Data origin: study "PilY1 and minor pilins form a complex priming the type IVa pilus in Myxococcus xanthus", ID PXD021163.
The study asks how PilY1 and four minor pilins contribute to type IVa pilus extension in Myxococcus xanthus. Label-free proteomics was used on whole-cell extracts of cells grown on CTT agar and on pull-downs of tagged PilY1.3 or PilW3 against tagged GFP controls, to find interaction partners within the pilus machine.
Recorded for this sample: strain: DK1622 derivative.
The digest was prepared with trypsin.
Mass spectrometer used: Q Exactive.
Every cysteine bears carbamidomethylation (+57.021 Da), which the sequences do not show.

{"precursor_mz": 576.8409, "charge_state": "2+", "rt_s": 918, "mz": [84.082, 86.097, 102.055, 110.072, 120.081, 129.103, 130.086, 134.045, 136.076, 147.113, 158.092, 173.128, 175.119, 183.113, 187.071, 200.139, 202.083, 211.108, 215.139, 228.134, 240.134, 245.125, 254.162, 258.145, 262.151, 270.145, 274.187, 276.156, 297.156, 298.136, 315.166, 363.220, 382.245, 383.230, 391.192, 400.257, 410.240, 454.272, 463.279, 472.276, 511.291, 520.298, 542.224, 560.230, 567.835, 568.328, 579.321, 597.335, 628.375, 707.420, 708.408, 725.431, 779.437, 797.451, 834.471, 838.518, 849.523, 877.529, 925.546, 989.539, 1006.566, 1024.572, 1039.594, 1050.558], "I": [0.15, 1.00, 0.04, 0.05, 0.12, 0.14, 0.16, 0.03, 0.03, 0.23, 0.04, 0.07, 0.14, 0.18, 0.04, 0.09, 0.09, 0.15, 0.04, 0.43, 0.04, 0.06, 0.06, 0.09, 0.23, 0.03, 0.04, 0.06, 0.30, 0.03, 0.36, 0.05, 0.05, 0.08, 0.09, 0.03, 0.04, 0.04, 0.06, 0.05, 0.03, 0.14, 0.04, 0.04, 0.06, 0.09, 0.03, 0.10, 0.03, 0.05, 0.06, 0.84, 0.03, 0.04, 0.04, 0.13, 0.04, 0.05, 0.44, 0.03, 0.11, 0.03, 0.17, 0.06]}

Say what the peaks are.
| m/z | ion |
|---|---|
| 84.082 | imm. K-NH3 |
| 86.097 | imm. L/I |
| 102.055 | imm. E |
| 129.103 | y1-H2O |
| 130.086 | y1-NH3 |
| 147.113 | y1 |
| 200.139 | a2 |
| 202.083 | internal NS |
| 211.108 | b2-NH3 |
| 228.134 | b2 |
| 254.162 | internal PR |
| 258.145 | y2-H2O |
| 276.156 | y2 |
| 297.156 | b3-H2O |
| 298.136 | b3-NH3 |
| 315.166 | b3 |
| 363.220 | y6 2+ |
| 410.240 | b4-H2O |
| 454.272 | y4-H2O |
| 463.279 | y8 2+ |
| 472.276 | y4 |
| 511.291 | y9-H2O 2+ |
| 520.298 | y9 2+ |
| 567.835 | parent-H2O 2+ |
| 568.328 | parent-NH3 2+ |
| 579.321 | internal PRPVE |
| 628.375 | y5 |
| 707.420 | y6-H2O |
| 708.408 | y6-NH3 |
| 725.431 | y6 |
| 838.518 | y7 |
| 877.529 | b8 |
| 925.546 | y8 |
| 989.539 | b9-NH3 |
| 1006.566 | b9 |
| 1039.594 | y9 |

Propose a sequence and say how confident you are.
LNSLPRPVEK
Confidence: near certain, 99%

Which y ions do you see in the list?
y1, y2, y4, y5, y6, y7, y8 and y9.

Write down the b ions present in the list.
b2, b3, b8 and b9.

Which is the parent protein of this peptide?
Type III secretion apparatus lipoprotein, YscJ/HrcJ family (MXAN_2439, Q1D9L4), residues 79 to 88.